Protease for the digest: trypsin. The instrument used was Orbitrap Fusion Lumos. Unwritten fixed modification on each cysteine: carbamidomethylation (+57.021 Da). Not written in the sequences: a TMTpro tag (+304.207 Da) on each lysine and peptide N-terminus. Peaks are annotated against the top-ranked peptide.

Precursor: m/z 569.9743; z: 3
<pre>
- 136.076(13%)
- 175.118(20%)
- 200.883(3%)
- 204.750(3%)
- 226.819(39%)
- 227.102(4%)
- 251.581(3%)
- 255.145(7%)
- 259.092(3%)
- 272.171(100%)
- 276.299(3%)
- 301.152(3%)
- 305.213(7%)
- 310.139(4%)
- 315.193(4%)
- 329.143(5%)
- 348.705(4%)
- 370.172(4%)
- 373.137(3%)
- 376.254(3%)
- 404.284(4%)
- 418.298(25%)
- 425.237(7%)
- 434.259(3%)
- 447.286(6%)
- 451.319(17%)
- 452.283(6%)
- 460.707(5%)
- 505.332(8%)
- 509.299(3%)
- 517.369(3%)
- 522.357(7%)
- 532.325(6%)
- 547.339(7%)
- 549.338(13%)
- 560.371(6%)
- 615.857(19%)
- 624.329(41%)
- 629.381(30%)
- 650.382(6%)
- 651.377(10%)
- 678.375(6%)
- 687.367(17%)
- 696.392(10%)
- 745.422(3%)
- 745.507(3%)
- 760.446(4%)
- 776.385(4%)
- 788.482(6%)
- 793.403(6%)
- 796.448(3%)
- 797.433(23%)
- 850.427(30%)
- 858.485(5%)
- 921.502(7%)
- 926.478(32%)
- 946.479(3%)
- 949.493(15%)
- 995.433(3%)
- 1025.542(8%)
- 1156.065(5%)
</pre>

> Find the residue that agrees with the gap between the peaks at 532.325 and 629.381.
Gap: 97.056 | Match: proline (P) | Residue mass: 97.053

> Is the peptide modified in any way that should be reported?
Modifications to report: none.

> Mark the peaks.
y1 = 175.118, y4 = 532.325, y5 = 629.381, y5 2+ = 315.193, y7 = 858.485, b1 = 452.283, b2 = 509.299, b3 = 624.329, b5 = 850.427, intact tag = 305.213

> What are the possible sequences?
  FGDPETQPIMLR	very high